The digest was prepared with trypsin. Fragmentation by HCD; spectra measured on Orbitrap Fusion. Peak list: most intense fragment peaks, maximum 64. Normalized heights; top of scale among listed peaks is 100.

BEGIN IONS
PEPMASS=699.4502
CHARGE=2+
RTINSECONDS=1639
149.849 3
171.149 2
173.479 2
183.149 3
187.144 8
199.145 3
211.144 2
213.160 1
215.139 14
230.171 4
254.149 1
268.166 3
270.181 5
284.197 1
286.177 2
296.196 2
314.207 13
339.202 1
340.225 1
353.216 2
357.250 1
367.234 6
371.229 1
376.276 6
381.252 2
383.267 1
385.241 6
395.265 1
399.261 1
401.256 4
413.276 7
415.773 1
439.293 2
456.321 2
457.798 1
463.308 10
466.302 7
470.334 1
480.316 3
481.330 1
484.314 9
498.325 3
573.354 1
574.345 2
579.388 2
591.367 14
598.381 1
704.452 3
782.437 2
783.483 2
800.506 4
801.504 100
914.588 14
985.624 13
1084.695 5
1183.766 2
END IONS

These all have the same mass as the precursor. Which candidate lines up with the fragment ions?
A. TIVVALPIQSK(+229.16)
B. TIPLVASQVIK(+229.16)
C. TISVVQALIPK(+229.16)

TIVVALPIQSK(+229.16), option A.

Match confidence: firm
Marked peaks:
internal VV-CO	171.149
internal LP-CO	183.149
a2	187.144
internal VV	199.145
internal LP	211.144
internal IV	213.160
b2	215.139
tag ion	230.171
internal VVA	270.181
internal VAL	284.197
b3-H2O	296.196
b3	314.207
internal PIQ	339.202
y1	376.276
internal VALP	381.252
internal IVVA	383.267
b4-H2O	395.265
y5^2	401.256
b4	413.276
a5	456.321
y6^2	457.798
y2	463.308
b5-H2O	466.302
b5	484.314
y3-H2O	573.354
y3-NH3	574.345
b6-H2O	579.388
y3	591.367
y4	704.452
y5	801.504
y6	914.588
y7	985.624
y8	1084.695
y9	1183.766